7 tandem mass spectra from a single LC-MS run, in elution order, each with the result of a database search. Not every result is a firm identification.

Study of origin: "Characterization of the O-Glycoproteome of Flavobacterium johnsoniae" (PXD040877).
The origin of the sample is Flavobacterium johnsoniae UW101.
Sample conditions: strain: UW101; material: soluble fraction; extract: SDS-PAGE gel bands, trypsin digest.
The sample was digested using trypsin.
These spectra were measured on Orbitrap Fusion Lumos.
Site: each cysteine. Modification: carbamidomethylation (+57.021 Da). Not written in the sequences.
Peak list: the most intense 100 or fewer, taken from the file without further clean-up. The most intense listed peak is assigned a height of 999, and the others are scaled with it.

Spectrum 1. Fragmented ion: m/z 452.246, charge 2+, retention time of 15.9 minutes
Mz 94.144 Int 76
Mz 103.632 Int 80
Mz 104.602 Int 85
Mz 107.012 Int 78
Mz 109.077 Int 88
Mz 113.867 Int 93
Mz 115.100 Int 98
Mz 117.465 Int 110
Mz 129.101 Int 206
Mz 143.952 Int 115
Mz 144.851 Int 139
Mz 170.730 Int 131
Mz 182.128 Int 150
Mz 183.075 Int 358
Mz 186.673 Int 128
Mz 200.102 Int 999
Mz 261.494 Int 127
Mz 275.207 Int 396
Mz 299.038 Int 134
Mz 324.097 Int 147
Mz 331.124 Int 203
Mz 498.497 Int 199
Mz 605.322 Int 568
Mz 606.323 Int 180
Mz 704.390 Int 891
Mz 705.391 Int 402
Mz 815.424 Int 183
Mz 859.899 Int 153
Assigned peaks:
y2 275.21
y5 605.32
y6 704.39
b2 200.10
y1-H2O 129.10
y7-NH3 815.42
b2-NH3 183.08
internal SQD 331.12
y5 isotope 606.32
y6 isotope 705.39
Possible sequences: {"AQVSQDKK": 0.75}

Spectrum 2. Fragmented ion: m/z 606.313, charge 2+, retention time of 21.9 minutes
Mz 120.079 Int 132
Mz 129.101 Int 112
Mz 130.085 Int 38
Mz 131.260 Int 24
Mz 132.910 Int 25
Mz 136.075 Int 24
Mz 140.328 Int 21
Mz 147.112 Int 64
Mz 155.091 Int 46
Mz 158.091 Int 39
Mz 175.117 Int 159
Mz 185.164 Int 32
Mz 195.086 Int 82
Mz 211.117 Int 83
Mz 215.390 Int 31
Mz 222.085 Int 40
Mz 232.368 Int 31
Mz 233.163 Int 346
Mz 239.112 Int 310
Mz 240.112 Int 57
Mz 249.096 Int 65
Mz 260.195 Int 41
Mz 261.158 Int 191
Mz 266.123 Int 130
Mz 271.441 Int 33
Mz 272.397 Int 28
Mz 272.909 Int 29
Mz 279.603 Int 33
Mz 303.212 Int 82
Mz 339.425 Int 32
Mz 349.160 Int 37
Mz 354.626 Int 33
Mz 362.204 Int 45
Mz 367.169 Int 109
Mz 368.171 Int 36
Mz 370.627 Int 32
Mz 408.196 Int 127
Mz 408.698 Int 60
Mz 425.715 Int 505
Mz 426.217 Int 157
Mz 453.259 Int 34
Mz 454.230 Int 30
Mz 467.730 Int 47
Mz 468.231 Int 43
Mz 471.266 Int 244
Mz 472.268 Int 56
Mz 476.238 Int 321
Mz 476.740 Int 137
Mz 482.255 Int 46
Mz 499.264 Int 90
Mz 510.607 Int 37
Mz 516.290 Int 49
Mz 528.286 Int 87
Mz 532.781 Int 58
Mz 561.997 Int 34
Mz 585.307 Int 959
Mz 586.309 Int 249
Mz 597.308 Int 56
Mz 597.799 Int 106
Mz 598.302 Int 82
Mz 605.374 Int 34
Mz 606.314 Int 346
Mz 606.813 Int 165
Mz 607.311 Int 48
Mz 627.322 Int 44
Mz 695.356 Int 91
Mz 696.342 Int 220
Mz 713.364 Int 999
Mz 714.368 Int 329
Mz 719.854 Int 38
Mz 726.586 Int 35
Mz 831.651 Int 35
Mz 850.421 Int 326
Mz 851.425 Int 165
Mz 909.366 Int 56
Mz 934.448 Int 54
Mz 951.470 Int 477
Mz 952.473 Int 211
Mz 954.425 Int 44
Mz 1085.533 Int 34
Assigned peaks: nothing assigned
Possible sequences: no peptide assigned

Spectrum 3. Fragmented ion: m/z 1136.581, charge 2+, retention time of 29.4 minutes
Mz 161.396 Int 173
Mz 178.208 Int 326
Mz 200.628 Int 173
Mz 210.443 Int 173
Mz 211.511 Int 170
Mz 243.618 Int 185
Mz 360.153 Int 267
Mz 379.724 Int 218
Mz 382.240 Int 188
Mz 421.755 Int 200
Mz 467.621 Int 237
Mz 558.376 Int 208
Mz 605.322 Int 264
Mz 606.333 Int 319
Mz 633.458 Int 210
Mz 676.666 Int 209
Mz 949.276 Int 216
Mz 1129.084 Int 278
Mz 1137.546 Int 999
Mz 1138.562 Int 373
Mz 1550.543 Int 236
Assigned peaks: nothing assigned
Possible sequences: no peptide assigned

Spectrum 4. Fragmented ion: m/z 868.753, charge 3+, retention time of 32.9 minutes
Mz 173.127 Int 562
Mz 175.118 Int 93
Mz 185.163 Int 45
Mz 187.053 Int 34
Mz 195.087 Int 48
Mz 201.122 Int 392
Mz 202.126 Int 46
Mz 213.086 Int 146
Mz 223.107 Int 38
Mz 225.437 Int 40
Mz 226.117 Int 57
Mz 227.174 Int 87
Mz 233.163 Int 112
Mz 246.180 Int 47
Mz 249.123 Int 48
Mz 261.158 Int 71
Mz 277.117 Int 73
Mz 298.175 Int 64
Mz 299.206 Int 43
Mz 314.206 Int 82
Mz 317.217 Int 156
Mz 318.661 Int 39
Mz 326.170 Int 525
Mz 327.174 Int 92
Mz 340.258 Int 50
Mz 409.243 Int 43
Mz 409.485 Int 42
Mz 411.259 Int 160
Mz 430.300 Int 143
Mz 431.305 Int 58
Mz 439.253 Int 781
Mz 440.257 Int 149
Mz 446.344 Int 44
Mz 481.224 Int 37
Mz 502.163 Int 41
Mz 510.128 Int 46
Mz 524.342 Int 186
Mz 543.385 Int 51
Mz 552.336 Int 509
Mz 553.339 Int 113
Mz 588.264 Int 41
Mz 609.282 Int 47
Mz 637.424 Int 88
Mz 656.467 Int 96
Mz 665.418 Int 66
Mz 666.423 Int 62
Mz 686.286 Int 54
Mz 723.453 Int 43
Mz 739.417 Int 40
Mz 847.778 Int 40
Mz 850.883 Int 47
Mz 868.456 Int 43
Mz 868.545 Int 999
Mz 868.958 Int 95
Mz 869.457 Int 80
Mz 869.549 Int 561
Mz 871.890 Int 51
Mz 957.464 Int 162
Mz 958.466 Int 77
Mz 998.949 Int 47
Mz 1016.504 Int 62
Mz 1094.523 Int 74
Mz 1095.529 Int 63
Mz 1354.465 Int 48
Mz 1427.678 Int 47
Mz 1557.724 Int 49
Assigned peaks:
y2 246.18
y3 409.24
y8 957.46
y9 1094.52
y12 1427.68
b2 201.12
b3 314.21
b11-NH3++ 609.28
a2 173.13
b2 isotope 202.13
y8 isotope 958.47
y9 isotope 1095.53
Possible sequences: {"TVLFESENKEGYIHGFTENYVK": 0.90}
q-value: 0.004
Organism: Flavobacterium johnsoniae

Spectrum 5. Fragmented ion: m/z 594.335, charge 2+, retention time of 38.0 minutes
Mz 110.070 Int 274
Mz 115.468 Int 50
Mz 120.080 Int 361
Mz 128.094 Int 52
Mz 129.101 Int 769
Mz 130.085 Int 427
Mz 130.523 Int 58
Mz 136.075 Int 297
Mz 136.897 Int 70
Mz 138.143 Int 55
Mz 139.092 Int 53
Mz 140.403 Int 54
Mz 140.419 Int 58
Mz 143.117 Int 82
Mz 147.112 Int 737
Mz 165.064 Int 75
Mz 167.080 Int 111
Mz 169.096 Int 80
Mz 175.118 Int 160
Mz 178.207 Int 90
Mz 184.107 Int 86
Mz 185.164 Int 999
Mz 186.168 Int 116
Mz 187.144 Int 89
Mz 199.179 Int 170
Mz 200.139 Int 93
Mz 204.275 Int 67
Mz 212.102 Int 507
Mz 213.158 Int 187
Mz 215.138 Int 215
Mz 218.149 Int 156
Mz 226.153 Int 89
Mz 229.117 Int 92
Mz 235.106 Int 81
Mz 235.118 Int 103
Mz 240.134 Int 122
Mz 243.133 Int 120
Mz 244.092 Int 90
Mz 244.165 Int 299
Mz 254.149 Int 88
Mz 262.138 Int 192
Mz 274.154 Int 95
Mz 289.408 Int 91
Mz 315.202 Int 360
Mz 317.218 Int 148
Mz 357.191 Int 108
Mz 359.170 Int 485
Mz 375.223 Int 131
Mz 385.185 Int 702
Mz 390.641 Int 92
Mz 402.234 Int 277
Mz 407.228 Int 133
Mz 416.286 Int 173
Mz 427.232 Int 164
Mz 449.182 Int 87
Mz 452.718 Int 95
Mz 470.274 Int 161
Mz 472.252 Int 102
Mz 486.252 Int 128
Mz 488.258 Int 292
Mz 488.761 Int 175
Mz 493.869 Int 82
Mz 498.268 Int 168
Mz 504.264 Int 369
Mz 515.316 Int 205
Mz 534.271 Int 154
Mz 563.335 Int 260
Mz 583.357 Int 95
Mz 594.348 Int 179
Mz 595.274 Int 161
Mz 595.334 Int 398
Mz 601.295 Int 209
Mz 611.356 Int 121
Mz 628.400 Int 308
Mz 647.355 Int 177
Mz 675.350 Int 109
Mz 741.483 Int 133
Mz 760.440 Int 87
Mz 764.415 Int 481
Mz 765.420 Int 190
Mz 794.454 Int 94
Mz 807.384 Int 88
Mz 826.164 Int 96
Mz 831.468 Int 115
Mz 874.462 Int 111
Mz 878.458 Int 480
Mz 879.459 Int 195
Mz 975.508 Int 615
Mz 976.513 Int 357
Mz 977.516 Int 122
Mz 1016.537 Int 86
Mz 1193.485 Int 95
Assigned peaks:
y1 147.11
y2 262.14
y3 375.22
y4 504.26
y6 764.42
y7 878.46
y8 975.51
y8++ 488.26
b2 213.16
y1-H2O 129.10
y1-NH3 130.09
y4-H2O 486.25
b4-NH3 407.23
a2 185.16
internal PNF 359.17
internal IPNF 472.25
internal PNFIE 601.30
Imm-F 120.08
a2 isotope 186.17
y8++ isotope 488.76
y6 isotope 765.42
y7 isotope 879.46
y8 isotope 976.51
y8 2nd isotope 977.52
Possible sequences: {"VIPNFIELDK": 0.95}
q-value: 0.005
Organism: Flavobacterium johnsoniae

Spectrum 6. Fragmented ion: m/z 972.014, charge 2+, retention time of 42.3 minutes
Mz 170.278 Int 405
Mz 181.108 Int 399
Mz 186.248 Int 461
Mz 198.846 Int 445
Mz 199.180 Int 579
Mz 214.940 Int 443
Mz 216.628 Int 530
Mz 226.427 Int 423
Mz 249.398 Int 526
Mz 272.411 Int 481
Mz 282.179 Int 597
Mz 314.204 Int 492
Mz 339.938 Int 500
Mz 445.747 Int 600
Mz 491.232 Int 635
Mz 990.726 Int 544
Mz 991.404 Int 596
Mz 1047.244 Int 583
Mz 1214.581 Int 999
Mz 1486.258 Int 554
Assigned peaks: nothing assigned
Possible sequences: none found

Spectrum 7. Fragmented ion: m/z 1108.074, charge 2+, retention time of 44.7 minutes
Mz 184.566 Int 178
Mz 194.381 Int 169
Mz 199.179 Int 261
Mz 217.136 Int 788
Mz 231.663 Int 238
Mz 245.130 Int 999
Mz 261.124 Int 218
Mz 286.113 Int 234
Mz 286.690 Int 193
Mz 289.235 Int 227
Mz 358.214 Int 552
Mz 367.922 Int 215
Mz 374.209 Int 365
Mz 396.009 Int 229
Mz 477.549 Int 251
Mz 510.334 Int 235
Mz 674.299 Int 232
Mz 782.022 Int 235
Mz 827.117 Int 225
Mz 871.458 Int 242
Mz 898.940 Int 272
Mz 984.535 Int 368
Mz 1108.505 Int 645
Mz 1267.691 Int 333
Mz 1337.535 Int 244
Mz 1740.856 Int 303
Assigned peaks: nothing assigned
Possible sequences: not identified